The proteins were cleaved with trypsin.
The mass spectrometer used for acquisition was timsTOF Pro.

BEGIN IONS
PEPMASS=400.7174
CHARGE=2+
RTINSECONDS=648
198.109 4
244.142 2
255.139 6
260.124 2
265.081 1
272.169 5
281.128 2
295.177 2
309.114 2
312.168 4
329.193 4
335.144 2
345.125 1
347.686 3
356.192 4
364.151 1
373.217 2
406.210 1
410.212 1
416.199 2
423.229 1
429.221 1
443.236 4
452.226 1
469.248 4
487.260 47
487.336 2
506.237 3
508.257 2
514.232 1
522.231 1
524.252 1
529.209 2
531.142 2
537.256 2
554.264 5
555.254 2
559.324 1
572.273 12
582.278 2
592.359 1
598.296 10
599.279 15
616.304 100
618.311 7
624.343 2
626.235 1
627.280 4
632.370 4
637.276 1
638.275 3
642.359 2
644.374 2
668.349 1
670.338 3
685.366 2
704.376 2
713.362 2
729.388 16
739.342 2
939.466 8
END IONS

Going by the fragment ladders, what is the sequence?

The neutral mass of the precursor (m/z 400.7174, 2+) is 799.420 Da.

Take water plus a proton (19.018) as the start and read the y series from the C-terminus:
y2 272.169: +253.151 = a gap (could be P + R, in either order)
y3 373.217: +101.048 = T
y4 487.260: +114.043 = N
y5 616.304: +129.044 = E
y6 729.388: +113.084 = L/I
Final y -> MH+: 71.04 = A

That gives ALENT[253.151]; these steps do not settle the rest. Leu and Ile weigh the same, so both are written L.

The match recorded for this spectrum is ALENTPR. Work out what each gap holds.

PR accounts for the 253.151 gap (calc. 253.154).
Its calculated mass is 799.419 Da, and the precursor gives 799.420.

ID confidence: confident
Fragment assignments: 272.169 is y2 | 356.192 is y3-NH3 | 373.217 is y3 | 469.248 is y4-H2O | 487.260 is y4 | 598.296 is y5-H2O | 599.279 is y5-NH3 | 616.304 is y5 | 729.388 is y6